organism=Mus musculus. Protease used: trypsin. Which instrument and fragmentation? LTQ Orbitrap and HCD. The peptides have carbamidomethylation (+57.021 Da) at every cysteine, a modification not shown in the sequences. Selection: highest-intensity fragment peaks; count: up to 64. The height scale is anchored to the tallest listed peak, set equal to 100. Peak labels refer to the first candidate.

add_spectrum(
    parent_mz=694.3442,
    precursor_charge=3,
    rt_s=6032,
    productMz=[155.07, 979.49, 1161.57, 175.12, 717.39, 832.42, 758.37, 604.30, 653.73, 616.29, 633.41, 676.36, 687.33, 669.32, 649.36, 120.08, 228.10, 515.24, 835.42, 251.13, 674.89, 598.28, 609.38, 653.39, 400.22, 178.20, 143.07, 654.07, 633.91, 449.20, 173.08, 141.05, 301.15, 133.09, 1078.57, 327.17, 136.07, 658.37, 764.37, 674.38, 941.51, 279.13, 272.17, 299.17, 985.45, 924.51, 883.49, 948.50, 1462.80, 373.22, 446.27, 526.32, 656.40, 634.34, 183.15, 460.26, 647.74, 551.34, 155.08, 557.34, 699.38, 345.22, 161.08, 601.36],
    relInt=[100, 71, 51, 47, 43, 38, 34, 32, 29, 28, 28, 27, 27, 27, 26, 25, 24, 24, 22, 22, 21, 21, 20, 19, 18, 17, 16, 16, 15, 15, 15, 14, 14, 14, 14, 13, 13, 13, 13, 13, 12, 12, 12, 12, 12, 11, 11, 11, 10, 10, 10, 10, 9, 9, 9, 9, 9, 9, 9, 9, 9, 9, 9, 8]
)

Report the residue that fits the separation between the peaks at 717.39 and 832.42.
Gap of 115.03 observed, consistent with residue mass 115.03 for aspartate (D).

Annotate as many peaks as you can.
imm F = 120.08, y1 = 175.12, b4 = 301.15, b5 = 400.22, internal-SVFD = 449.20, b6 = 515.24, b7-H2O = 598.28, y5 = 604.30, b7 = 616.29, b8-H2O = 669.32, b8 = 687.33, y6-H2O = 699.38, y6 = 717.39, b9 = 758.37, y7 = 832.42, y8 = 979.49, b12-H2O = 985.45, y9 = 1078.57

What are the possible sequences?
1) [Dimethyl]-GTGGVDTAATGSVFDISNLDR (probable, 90%)

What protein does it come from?
Creatine kinase U-type, mitochondrial (Ckmt1, P30275), residues 355 to 375.

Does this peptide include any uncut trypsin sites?
No site was missed.

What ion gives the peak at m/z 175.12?
m/z 175.12 corresponds to y1, i.e. the last residue (R), charge 1+.